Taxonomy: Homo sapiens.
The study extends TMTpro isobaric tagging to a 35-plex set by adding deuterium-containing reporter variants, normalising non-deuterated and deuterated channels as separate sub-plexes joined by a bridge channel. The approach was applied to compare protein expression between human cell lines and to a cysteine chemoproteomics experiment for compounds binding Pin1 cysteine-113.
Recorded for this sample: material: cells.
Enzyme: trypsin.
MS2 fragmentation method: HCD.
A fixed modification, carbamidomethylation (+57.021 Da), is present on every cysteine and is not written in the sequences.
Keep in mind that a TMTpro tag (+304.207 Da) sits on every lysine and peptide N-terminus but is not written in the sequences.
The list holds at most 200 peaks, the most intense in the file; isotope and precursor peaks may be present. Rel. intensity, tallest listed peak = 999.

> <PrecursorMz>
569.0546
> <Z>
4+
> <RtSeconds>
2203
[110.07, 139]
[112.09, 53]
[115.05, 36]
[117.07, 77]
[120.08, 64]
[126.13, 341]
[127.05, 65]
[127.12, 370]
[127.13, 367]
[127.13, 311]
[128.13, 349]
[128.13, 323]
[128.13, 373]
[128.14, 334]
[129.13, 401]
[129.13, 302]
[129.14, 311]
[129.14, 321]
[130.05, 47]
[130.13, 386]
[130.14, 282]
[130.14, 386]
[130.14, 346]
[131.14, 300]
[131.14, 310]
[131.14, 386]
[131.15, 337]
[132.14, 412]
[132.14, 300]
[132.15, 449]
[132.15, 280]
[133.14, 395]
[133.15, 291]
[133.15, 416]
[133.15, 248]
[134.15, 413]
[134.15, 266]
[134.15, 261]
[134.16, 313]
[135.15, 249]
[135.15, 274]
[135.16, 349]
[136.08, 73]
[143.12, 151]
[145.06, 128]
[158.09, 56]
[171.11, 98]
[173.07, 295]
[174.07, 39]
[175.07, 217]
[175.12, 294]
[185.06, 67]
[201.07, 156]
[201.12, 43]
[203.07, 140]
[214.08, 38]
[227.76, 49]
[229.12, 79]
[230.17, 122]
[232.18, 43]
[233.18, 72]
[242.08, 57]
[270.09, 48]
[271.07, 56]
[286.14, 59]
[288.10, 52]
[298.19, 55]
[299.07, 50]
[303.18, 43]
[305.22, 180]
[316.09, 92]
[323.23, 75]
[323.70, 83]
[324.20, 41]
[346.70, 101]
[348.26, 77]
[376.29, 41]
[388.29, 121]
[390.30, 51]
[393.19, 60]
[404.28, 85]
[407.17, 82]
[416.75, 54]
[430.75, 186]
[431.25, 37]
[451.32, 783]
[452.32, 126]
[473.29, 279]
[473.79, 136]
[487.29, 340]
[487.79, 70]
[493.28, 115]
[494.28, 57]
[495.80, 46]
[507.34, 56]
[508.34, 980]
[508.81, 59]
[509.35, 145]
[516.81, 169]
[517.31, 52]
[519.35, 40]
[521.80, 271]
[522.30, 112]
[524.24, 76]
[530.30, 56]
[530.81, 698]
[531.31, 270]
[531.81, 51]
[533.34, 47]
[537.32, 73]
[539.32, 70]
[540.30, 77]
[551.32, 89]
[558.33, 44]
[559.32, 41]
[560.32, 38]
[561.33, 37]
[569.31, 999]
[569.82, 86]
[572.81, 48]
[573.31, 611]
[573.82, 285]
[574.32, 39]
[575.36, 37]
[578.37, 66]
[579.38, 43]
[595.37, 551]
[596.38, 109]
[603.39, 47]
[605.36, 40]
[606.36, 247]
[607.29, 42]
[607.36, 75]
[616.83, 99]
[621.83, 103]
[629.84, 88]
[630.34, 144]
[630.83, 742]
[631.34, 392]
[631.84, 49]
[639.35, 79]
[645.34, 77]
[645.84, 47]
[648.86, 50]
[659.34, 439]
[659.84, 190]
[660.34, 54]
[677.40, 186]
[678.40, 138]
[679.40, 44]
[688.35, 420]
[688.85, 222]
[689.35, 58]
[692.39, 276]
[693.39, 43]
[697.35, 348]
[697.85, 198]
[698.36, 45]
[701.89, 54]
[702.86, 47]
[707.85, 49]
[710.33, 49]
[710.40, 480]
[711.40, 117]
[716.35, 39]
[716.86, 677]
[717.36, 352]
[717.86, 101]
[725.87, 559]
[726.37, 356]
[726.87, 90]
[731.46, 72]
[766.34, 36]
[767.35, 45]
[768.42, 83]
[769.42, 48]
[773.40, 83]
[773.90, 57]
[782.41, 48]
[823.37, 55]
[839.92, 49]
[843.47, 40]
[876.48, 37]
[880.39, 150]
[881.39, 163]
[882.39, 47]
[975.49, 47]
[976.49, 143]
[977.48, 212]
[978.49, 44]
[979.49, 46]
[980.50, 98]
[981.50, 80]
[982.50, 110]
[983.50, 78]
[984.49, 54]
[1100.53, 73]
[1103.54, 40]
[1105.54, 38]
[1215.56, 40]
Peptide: NRPTSISW[Dioxidation]DGLDSGK 85%
Modifications: dioxidation on W8
Chemical formula: C85[13C]14H159N23[15N]4O33
Monoisotopic mass: 2272.1945 Da
Error: -2.3 ppm
Intensity explained: 69%
Backbone bonds with an ion: 10 of 14
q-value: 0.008
Protein match: Phosphatidylethanolamine-binding protein 1 (PEBP1, P30086)
Organism: Homo sapiens
Residues the ladder does not order: N1-R2, P3-S5, W8-D9
Annotation: 112.09 immonium R-NH3, 117.07 int(SG-CO), 126.13 reporter, 127.05 int(SG-H2O), 127.12 reporter, 127.13 reporter, 127.13 reporter, 128.13 reporter, 128.13 reporter, 128.13 reporter, 128.14 reporter, 129.13 reporter, 129.13 reporter, 129.14 reporter, 129.14 reporter, 130.13 reporter, 130.14 reporter, 130.14 reporter, 130.14 reporter, 131.14 reporter, 131.14 reporter, 131.14 reporter, 131.15 reporter, 132.14 reporter, 132.14 reporter, 132.15 reporter, 132.15 reporter, 133.14 reporter, 133.15 reporter, 133.15 reporter, 133.15 reporter, 134.15 reporter, 134.15 reporter, 134.15 reporter, 134.16 reporter, 135.15 reporter, 135.15 reporter, 135.16 reporter, 143.12 int(GL-CO), 145.06 int(SG), 171.11 int(GL), 175.07 int(DS-CO), 185.06 int(DS-H2O), 201.12 int(SI), 203.07 int(DS), 229.12 int(LD), 286.14 int(PTS), 298.19 y3^2, 305.22 intact tag, 346.70 y4-H2O^2, 430.75 b5^2, 431.25 b5^2 isotope, 451.32 y1, 452.32 y1 isotope, 487.29 b6^2, 487.79 b6^2 isotope, 508.34 y2, 509.35 y2 isotope, 521.80 b7-H2O^2, 522.30 b7-H2O^2 isotope, 530.81 b7^2, 531.31 b7^2 isotope, 531.81 b7^2 2nd isotope, 558.33 b2-NH3, 575.36 b2, 595.37 y3, 596.38 y3 isotope, 630.83 b8-H2O^2, 631.34 b8-H2O^2 isotope, 631.84 b8-H2O^2 2nd isotope, 688.35 b9-H2O^2, 688.85 b9-H2O^2 isotope, 689.35 b9-H2O^2 2nd isotope, 692.39 y4-H2O, 693.39 y4-H2O isotope, 697.35 b9^2, 697.85 b9^2 isotope, 698.36 b9^2 2nd isotope, 710.40 y4, 711.40 y4 isotope, 716.86 b10-H2O^2, 717.36 b10-H2O^2 isotope, 717.86 b10-H2O^2 2nd isotope, 725.87 b10^2, 726.37 b10^2 isotope, 726.87 b10^2 2nd isotope, 773.40 b11-H2O^2, 773.90 b11-H2O^2 isotope, 782.41 b11^2, 839.92 b12^2, 843.47 b5-NH3